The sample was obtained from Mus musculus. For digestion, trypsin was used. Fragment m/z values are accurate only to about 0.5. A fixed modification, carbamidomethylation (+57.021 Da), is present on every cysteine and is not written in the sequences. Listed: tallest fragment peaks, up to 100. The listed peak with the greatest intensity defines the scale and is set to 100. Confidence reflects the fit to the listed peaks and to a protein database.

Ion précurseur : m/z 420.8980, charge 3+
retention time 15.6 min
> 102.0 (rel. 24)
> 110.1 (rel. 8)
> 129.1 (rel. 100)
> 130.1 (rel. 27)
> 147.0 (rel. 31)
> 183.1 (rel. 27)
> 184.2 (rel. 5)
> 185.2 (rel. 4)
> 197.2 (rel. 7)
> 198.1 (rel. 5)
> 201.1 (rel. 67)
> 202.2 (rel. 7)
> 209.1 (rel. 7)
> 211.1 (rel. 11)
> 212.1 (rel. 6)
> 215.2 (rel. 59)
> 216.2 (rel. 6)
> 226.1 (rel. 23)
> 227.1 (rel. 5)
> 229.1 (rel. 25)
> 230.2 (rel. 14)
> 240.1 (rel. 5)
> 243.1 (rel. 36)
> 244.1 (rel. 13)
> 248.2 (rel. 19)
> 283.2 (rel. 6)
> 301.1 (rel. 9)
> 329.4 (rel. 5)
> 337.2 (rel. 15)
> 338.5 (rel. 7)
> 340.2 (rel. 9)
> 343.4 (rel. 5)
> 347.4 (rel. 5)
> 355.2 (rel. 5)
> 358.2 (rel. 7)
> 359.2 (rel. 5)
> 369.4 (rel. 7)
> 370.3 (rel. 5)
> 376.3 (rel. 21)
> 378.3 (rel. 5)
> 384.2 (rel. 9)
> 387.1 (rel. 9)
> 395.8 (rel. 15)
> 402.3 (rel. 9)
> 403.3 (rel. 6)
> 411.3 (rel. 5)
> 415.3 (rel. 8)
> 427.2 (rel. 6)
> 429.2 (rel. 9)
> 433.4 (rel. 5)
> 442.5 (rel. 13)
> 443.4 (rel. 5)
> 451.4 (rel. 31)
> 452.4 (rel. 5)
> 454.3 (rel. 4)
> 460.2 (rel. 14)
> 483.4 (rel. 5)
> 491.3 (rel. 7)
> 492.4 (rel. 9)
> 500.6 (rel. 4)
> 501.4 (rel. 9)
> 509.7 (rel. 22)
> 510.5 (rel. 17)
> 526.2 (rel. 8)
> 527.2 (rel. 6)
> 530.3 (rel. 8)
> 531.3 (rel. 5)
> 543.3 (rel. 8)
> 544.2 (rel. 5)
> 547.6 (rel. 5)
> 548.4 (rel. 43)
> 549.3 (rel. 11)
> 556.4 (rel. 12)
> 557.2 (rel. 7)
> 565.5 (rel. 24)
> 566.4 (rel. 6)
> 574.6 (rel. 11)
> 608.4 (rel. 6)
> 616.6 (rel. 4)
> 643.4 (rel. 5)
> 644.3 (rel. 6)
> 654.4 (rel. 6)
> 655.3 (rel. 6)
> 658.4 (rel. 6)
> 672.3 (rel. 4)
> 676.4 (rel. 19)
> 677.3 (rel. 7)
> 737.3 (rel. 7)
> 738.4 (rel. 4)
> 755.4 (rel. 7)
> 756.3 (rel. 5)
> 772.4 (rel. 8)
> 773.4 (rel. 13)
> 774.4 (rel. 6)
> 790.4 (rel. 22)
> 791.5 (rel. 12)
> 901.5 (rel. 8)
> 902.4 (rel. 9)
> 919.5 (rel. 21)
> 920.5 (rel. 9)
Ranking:
1) LEVENKGDKTK: 0.99
Modified residues: none
Theoretical neutral mass: 1259.6721 Da
Share of listed intensity explained: 46%
Cleavages seen: 10 of 10
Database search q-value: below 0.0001
Protein: Myomesin-1 (Myom1, Q62234)
Protein's organism: Mus musculus
Observed mass: 1259.672 Da
Residues whose order the peaks leave open: none
Assigned peaks:
129.1 y1-H2O
215.2 a2
548.4 y5
243.1 b2
451.4 y8-H2O++
147.0 y1
565.5 y10-H2O++
509.7 y9++
790.4 y7
376.3 y3
919.5 y8
676.4 y6
248.2 y2
395.8 y7++
460.2 y8++
773.4 y7-NH3
791.5 y7 iso1
574.6 y10++
549.3 y5 iso1
920.5 y8 iso1
530.3 y5-H2O
901.5 y8-H2O
491.3 y4
677.3 y6 iso1
774.4 y7-NH3 iso1